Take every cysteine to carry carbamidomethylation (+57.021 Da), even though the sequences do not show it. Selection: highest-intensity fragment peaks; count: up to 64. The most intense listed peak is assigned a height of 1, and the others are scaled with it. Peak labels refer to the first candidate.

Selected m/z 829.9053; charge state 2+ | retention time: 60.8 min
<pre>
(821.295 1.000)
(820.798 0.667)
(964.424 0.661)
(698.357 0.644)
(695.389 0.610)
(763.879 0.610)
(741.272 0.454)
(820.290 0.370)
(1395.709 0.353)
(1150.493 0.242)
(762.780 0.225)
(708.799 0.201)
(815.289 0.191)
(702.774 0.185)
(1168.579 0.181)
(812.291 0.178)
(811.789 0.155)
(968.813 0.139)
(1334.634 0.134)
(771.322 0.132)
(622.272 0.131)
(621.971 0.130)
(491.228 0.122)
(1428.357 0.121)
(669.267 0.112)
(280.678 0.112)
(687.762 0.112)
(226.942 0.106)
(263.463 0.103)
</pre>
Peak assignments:
y5 491.228
y6 +M 622.272
y9 +DLN 964.424
y10 +W 1150.493
y12 +LA 1334.634
b6 695.389
b10 1168.579
b13 +GGL 1395.709
Hits:
1. NPILAWDLNMGGLMN: 0.90
Monoisotopic mass: 1657.7956 Da; Error: +0.2 ppm; Share of listed intensity explained: 29%; Backbone bonds with an ion: 6 of 14; Termini: one end was not made by the enzyme; Residues whose order the peaks leave open: N1-I3, L4-A5, D7-N9, G11-L13, M14-N15

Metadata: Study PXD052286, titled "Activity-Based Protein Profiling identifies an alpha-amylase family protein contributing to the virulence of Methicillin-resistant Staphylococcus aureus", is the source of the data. The analysed material came from Staphylococcus aureus. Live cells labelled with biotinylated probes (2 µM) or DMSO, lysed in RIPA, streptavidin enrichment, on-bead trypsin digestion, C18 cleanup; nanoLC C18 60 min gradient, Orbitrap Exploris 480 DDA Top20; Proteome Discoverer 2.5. The sample: strain: USA300 JE2; material: cells; medium: tryptic soy agar with 100 mM MgCl2; time: 24 h growth; extract: streptavidin enrichment of probe-labelled proteins. Digestion was done with trypsin. Fragmentation was done with CID.